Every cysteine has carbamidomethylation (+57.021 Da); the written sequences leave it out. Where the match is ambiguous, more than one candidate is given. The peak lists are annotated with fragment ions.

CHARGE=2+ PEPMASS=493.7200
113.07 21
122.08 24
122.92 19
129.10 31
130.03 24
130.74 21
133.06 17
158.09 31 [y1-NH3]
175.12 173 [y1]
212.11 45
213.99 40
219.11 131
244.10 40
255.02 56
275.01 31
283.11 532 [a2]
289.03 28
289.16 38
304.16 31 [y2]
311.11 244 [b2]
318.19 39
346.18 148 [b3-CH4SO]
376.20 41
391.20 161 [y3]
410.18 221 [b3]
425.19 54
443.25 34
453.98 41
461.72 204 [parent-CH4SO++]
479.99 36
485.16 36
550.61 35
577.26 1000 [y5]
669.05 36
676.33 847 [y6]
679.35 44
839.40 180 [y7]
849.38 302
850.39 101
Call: M[+15.9949]YVGESER
P(correct): 99%
Competing matches: none close
Theoretical neutral mass: 985.4175 Da
Mass error: +8.1 ppm
Intensity explained: 73%
Protein's organism: Homo sapiens
Precursor neutral mass: 985.425 Da

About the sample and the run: Source organism: Homo sapiens. Spectra were acquired by HCD fragmentation.